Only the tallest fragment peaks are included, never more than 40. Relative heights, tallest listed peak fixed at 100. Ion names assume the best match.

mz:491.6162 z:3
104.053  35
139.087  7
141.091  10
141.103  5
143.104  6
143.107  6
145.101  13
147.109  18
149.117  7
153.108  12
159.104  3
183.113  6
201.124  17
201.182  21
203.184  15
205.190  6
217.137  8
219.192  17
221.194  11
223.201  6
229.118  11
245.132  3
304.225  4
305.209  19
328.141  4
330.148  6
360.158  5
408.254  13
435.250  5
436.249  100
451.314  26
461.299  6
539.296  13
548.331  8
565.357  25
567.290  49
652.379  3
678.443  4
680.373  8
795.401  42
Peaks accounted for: y1 = 451.314, y2 = 565.357, y3 = 678.443, b1 = 436.249, b2 = 567.290, b3 = 680.373, b4 = 795.401, y2-NH3 = 548.331, a1 = 408.254, a2 = 539.296, a3 = 652.379, internal-LD-CO = 201.124, internal-ML-CO = 217.137, internal-LD = 229.118, internal-ML = 245.132, internal-MLD = 360.158, imm. M = 104.053, tag ion = 305.209
Best candidate: [+304.2054]-MMLDLNK[+304.2054], probability 99%
Calculated monoisotopic mass: 1471.8352 Da | Share of listed intensity explained: 67% | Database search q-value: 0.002 | Precursor neutral mass: 1471.827 Da

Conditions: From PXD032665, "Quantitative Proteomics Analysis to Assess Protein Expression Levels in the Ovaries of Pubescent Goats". Material from Capra hircus was analysed. Sample conditions: strain: Anhui white goat; material: ovary; itraq mix: prepubertal and pubertal ovaries. The proteins underwent trypsin digestion. Measurements were performed with Q Exactive HF as the instrument.